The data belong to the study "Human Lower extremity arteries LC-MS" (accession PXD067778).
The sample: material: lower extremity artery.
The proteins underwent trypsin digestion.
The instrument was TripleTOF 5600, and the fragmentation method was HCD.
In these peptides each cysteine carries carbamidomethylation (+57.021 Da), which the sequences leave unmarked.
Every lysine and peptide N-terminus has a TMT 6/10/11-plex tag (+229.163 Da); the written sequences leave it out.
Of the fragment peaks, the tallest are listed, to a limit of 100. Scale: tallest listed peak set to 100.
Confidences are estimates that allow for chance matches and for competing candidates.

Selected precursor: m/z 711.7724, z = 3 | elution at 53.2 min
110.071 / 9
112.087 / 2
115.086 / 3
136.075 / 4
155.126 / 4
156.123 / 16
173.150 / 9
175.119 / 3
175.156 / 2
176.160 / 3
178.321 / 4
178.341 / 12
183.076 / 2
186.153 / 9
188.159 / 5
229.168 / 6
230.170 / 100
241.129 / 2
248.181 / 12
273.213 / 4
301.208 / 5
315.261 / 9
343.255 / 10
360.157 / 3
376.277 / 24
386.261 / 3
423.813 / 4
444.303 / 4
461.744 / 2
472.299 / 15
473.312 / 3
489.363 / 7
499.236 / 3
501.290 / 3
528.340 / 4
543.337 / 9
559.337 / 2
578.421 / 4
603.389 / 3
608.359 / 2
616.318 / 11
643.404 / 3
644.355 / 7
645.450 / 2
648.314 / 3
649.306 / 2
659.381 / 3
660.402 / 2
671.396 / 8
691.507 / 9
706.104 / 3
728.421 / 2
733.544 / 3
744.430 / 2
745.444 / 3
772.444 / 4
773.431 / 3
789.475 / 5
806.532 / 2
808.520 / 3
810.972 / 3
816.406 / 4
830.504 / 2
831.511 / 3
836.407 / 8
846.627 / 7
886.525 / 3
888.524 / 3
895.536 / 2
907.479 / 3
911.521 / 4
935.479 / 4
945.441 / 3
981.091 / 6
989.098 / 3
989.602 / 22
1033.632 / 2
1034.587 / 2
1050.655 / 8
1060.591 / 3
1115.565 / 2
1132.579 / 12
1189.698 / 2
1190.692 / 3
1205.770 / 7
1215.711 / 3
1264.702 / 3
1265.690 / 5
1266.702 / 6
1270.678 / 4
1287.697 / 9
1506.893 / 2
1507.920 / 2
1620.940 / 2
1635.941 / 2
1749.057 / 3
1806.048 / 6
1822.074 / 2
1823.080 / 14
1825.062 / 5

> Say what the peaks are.
mz,ion
376.277,y(1)
733.544,y(2)
846.627,y(3)
423.813,y(3)^2
1205.770,y(6)
603.389,y(6)^2
831.511,y(10)^2
343.255,b(1)
472.299,b(2)
543.337,b(3)
671.396,b(4)
772.444,b(5)
1287.697,b(9)
644.355,b(9)^2
911.521,b(6)-NH3
1270.678,b(9)-NH3
315.261,a(1)
444.303,a(2)
643.404,a(4)
706.104,parent-NH3^3
360.157,internal PFD
830.504,internal PFDLK
112.087,imm. R-NH3
230.170,intact tag

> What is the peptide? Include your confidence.
LEAQTRPFDLKK (confidence 99%)